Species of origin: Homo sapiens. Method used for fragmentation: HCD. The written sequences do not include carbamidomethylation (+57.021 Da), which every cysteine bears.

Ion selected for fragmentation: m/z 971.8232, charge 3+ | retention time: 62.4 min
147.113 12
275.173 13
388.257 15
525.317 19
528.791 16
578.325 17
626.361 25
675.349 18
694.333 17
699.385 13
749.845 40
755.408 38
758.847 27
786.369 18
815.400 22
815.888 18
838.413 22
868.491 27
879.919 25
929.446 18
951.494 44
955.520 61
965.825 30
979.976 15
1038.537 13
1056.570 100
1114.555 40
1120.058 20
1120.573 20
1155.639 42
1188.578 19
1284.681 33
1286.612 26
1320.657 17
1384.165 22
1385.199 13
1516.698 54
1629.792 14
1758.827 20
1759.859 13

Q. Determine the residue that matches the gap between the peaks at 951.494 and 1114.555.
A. A gap of 163.061 fits tyrosine (Y), residue mass 163.063.

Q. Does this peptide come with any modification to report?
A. Yes. Reportable: cyclisation to pyroglutamate on the N-terminus.

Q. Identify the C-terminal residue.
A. It is lysine (K).

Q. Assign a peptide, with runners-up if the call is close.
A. [Gln->pyro-Glu]-QALLEHYLYGDTELEVTSLETHLQK (99%)

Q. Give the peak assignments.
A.
mz,ion
147.113,y1
275.173,y2
388.257,y3
525.317,y4
626.361,y5
755.408,y6
868.491,y7
955.520,y8
1056.570,y9
528.791,y9++
1155.639,y10
578.325,y10++
1284.681,y11
699.385,y12++
1038.537,y18++
1120.058,y19++
1188.578,y20++
675.349,b6
838.413,b7
951.494,b8
1114.555,b9
1286.612,b11
694.333,b12++
1516.698,b13
758.847,b13++
1629.792,b14
815.400,b14++
1758.827,b15
879.919,b15++
929.446,b16++
979.976,b17++
1384.165,b24++
749.845,b13-H2O++
965.825,precursor-H2O+++

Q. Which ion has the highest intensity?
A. At m/z 1056.570 the ion is y9, which denotes the last 9 residues (TSLETHLQK), charge 1+.

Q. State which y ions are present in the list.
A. y1, y2, y3, y4, y5, y6, y7, y8, y9, y10, y11, y12, y18, y19 and y20.